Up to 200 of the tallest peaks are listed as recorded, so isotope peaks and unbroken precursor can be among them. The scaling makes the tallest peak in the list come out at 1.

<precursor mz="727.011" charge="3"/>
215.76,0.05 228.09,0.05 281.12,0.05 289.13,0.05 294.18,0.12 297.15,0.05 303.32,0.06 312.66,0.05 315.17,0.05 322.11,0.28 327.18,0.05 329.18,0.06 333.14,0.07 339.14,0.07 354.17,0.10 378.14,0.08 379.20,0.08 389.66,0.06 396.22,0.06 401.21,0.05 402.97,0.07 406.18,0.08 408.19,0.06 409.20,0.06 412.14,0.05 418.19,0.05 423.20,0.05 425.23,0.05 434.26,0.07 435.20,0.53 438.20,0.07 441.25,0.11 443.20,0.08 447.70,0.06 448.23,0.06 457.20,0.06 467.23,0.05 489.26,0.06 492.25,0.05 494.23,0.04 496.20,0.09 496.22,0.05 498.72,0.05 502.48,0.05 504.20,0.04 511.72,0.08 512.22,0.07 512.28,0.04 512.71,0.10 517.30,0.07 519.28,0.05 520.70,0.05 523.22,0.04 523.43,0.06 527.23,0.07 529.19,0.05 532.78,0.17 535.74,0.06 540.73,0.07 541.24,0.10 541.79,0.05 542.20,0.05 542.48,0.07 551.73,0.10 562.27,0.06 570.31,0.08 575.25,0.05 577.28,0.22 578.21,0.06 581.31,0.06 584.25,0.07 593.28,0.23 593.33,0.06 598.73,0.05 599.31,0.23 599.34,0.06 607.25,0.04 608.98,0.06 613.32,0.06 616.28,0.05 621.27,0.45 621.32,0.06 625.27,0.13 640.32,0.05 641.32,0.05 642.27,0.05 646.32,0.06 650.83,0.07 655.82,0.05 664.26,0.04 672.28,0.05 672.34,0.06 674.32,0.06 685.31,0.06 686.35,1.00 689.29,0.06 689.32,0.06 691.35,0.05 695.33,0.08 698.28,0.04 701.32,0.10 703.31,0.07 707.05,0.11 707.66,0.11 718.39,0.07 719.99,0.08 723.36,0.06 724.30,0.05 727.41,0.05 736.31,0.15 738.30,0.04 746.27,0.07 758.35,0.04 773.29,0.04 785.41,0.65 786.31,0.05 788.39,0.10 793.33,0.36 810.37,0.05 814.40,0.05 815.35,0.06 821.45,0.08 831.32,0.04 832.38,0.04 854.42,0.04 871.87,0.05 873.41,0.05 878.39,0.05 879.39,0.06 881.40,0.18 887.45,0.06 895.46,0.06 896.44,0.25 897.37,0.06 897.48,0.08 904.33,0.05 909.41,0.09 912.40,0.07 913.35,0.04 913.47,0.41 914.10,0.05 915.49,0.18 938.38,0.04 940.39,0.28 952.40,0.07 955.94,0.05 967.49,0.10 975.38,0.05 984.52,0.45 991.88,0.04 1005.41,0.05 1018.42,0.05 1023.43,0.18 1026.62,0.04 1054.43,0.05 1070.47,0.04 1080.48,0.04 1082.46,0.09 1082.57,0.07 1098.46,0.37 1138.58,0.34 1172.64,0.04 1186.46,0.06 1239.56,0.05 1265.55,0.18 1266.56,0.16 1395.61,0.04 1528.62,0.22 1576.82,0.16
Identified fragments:
- 294.18: y2 +FK
- 441.25: y3 +F
- 512.28: y4 +A
- 599.31: y5 +S
- 686.35: y6 +S
- 785.41: y7 +V
- 913.47: y8 +Q
- 984.52: y9 +A
- 1138.58: y11 +GP
- 423.20: b4
- 1098.46: b10
- 581.31: y5-H2O
- 895.46: y8-H2O
- 896.44: y8-NH3
- 448.23: y8-H2O^2
- 967.49: y9-NH3
- 532.78: y10-NH3^2
- 691.35: y13-H2O^2
- 512.71: b9-NH3^2
- 540.73: b10-H2O^2
- 625.27: b12-NH3^2
- 1070.47: a10
- 297.15: int. PAQ
- 315.17: int. QVS
Putative peptide: GDHLWNGFNGPAQVSSAFFK 90%
Mods: none
Molecular formula: C101H139N27O28
Theoretical neutral mass: 2178.0283 Da
Matched intensity: 30%
Backbone bonds with an ion: 11 of 19
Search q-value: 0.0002
Protein match: Hemopexin (hpxb, A0A674EBN8)
Order taken from the database: G1-L4, W5-N9, F19-K20

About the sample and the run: Protease: trypsin. Which instrument? timsTOF Pro.